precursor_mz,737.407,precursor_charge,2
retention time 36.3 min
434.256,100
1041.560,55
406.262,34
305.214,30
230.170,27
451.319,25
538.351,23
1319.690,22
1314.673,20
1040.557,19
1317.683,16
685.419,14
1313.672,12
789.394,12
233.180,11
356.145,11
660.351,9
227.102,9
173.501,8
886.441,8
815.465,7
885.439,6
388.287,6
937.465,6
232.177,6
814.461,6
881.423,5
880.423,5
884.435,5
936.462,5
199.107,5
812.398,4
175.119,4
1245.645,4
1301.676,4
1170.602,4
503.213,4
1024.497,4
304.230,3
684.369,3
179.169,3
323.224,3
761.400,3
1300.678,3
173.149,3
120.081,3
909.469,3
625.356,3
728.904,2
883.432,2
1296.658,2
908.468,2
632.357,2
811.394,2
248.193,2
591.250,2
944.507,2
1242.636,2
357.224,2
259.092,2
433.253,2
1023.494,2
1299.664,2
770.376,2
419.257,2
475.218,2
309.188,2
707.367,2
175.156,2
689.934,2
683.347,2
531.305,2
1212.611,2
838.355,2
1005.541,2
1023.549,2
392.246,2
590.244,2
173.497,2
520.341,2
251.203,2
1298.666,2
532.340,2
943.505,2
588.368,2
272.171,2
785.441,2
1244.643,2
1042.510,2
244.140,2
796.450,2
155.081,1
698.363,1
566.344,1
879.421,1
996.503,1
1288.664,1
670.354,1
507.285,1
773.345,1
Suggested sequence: (tmtpro)-EPEEFSK(tmtpro)
Conf.: high, 99%
Other possibilities: nothing close
PTMs: a TMTpro tag on the N-terminus and a TMTpro tag on K7; Formula: C54[13C]14H106N10[15N]4O21; Calculated monoisotopic mass: 1472.8008 Da; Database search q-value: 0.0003; Measured neutral mass: 1472.799 Da; Order taken from the database: none
Labelled peaks: y1 = 451.319, y2 = 538.351, y3 = 685.419, y4 = 814.461, y5 = 943.505, y6 = 1040.557, b1 = 434.256, b2 = 531.305, b3 = 660.351, b4 = 789.394, b5 = 936.462, b6 = 1023.494, y2-H2O = 520.341, y4-H2O = 796.450, a1 = 406.262, a3 = 632.357, a4 = 761.400, a5 = 908.468, internal PEE = 356.145, internal PEEF = 503.213, internal PEEFS = 590.244, immonium F = 120.081, intact tag = 305.214, a5 iso1 = 909.469

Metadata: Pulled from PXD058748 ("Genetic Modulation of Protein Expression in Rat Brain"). Taxonomy: Rattus norvegicus. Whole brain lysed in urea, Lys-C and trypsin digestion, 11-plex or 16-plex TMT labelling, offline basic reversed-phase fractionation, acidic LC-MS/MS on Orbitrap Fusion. The sample: material: whole brain. Protein cleavage by trypsin. Setup: Orbitrap Fusion, HCD.